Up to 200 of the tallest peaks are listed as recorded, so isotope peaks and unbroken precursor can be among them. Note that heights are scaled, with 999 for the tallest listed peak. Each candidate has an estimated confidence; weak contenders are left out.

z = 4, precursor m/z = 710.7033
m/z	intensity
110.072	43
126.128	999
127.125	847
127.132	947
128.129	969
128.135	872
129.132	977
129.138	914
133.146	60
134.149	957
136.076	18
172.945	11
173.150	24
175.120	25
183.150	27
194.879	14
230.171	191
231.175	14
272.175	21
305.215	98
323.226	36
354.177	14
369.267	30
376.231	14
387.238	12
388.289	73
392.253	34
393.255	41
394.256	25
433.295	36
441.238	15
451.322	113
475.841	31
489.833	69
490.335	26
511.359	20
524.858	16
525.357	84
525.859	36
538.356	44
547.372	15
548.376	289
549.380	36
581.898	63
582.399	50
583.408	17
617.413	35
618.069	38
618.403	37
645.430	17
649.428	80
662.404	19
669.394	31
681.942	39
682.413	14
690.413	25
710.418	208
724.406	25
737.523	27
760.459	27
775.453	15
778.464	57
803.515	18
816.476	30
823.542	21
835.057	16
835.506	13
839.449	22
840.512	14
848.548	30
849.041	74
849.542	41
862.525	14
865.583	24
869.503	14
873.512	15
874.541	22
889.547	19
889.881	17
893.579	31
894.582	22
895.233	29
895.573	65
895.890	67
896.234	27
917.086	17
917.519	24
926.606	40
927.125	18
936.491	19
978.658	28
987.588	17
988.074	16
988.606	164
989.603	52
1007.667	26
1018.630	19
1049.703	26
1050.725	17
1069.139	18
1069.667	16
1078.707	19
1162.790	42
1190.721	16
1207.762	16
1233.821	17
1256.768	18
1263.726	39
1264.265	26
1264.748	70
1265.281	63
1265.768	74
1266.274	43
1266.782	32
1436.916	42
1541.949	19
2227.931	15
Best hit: [TMTpro]-K[TMTpro]QLALAEGK[TMTpro]PIETPK[TMTpro] (prob. 0.99)
Modifications: a TMTpro tag on the N-terminus, a TMTpro tag on K1, a TMTpro tag on K9 and a TMTpro tag on K15
Chemical formula: C105[13C]28H227N23[15N]8O34
Calculated mass: 2838.7689 Da
Intensity explained: 79%
Cleavages seen: 12 of 14
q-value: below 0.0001
Species: Mus musculus
Assignments:
126.128 → reporter ion
127.125 → reporter ion
127.132 → reporter ion
128.129 → reporter ion
128.135 → reporter ion
129.132 → reporter ion
129.138 → reporter ion
133.146 → reporter ion
134.149 → reporter ion
305.215 → cleaved tag
369.267 → b1^2
433.295 → b2^2
441.238 → internal PIET
451.322 → y1
489.833 → b3^2
490.335 → internal GK[TMTpro]
525.357 → b4^2
525.859 → b4^2 M+1
548.376 → y2
549.380 → y2 M+1
581.898 → b5^2
582.399 → b5^2 M+1
617.413 → b6^2
618.069 → b9^3
618.403 → b9^3 M+1
649.428 → y3
681.942 → b7^2
690.413 → internal AEGK[TMTpro]
737.523 → b1
760.459 → y4-18
778.464 → y4
848.548 → b2-17
865.583 → b2
926.606 → b9^2
978.658 → b3
988.606 → y6
989.603 → y6 M+1
1049.703 → b4
1162.790 → b5
1233.821 → b6

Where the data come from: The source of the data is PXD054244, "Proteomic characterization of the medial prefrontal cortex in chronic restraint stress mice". This sample is of Mus musculus origin. Experimental condition: material: medial prefrontal cortex. The proteins had been digested by trypsin. Acquisition instrument: Orbitrap Fusion Lumos.